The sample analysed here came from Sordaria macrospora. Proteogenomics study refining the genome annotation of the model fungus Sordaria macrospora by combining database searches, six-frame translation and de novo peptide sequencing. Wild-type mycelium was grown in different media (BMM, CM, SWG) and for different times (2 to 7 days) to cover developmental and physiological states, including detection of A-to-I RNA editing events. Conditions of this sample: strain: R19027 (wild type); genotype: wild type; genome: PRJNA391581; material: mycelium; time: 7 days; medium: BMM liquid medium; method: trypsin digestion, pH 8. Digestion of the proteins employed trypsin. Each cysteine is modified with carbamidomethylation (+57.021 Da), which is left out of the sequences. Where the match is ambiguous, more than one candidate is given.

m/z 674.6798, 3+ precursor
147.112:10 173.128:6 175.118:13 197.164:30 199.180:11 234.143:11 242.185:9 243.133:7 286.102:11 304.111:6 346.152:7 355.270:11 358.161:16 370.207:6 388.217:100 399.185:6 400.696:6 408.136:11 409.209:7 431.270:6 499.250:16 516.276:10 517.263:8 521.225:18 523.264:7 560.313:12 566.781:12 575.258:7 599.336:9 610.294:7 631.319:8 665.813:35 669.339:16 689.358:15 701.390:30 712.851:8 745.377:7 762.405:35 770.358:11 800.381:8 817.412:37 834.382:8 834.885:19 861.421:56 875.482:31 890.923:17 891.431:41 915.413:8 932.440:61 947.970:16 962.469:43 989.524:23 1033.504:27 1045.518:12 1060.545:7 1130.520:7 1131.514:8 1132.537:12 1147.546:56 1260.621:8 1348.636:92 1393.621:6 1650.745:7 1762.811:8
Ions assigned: 147.112 y(1); 234.143 y(2); 242.185 b(2); 243.133 int IE; 346.152 int CGK; 355.270 b(3); 358.161 int IED; 370.207 y(4)-H2O; 388.217 y(4); 408.136 int EDY; 499.250 y(5)-NH3; 516.276 y(5); 521.225 int IEDY; 599.336 b(5); 701.390 y(7); 745.377 b(6)-NH3; 762.405 b(6); 834.382 y(15)(2+); 861.421 y(8); 875.482 b(7); 890.923 y(16)(2+); 962.469 y(9); 989.524 b(8); 1033.504 y(10); 1130.520 y(11)-NH3; 1131.514 y(11)-NH3 M+1; 1147.546 y(11); 1260.621 y(12); 1650.745 y(15)-NH3
Best candidate: KIIEDYLNATCGKQPGSK
How sure: 99%
Other possibilities: none found
PTMs: only the fixed ones | Formula: C87H144N24O29S | Calculated mass: 2021.0252 Da | Error: -3.8 ppm | Intensity explained: 51% | Bonds covered: 13 of 17 | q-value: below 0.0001 | Protein match: NmrA-like domain-containing protein (SMACR_07756, A0A8S8ZQV8) | Organism: Sordaria macrospora | Precursor neutral mass: 2021.018 Da